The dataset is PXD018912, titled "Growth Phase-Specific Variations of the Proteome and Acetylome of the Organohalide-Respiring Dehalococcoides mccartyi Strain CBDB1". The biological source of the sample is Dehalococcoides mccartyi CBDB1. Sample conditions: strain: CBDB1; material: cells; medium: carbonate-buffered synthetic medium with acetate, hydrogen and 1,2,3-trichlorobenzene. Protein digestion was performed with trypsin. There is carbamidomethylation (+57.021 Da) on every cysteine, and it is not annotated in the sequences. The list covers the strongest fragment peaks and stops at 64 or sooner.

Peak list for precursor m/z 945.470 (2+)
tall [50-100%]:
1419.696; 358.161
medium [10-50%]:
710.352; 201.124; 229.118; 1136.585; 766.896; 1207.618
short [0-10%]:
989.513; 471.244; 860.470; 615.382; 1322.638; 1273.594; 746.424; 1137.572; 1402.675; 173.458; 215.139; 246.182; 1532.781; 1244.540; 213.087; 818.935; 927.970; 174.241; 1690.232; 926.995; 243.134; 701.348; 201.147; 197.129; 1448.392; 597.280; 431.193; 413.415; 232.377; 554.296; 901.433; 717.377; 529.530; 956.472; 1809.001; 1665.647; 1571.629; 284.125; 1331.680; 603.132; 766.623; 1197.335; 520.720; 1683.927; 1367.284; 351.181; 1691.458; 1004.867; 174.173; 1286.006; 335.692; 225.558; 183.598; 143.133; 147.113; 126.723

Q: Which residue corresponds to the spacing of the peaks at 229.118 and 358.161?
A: Peak-to-peak difference 129.043; matches glutamate (E), residue mass 129.043.

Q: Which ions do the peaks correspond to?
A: 147.113: y1, 246.182: y2, 615.382: y6, 746.424: y7, 860.470: y8, 989.513: y9, 1136.585: y10, 1207.618: y11, 1322.638: y12, 1419.696: y13, 710.352: y13²⁺, 1532.781: y14, 766.896: y14²⁺, 229.118: b2, 358.161: b3, 471.244: b4, 901.433: b8, 1402.675: y13-NH3, 701.348: y13-H2O²⁺, 201.124: a2, 213.087: int. PD, 215.139: int. IE-CO, 243.134: int. IE, 284.125: int. PDA, 431.193: int. PDAF

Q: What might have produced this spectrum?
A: DIELPDAFENMGAQLVK
Conf.: confident, 99%
Alternative assignments: none

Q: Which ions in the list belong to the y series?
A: y1, y2, y6, y7, y8, y9, y10, y11, y12, y13 and y14.